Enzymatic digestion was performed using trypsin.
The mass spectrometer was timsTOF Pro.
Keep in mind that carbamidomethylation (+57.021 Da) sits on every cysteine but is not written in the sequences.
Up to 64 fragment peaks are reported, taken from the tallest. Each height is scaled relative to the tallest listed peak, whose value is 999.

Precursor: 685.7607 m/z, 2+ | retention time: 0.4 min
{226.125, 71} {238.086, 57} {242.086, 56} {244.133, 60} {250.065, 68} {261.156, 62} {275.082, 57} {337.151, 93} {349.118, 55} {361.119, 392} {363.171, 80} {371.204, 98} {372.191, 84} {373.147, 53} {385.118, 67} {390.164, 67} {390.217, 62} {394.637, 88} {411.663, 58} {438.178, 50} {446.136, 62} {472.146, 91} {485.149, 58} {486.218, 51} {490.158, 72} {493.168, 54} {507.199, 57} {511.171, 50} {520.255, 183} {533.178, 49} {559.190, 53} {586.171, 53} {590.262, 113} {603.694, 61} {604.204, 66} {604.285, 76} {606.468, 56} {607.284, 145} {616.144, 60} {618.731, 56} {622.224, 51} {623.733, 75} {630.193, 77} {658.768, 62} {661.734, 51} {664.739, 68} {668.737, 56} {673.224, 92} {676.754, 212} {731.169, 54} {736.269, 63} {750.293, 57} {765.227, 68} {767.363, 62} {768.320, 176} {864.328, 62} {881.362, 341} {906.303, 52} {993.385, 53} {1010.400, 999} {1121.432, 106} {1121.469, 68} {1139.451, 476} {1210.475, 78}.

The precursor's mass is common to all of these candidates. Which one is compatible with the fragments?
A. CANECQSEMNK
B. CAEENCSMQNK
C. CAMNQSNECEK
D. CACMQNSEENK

B; CAEENCSMQNK.

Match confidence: 99%
Explained peaks:
244.13	y2-NH3
261.16	y2
275.08	internal NC
361.12	b3
371.20	y3-H2O
372.19	y3-NH3
472.15	b4-H2O
490.16	b4
520.26	y4
590.26	y5-NH3
604.20	b5
607.28	y5
676.75	prec-H2O++
750.29	y6-NH3
864.33	y7-NH3
881.36	y7
993.39	y8-NH3
1010.40	y8
1121.43	y9-H2O
1139.45	y9
1210.48	y10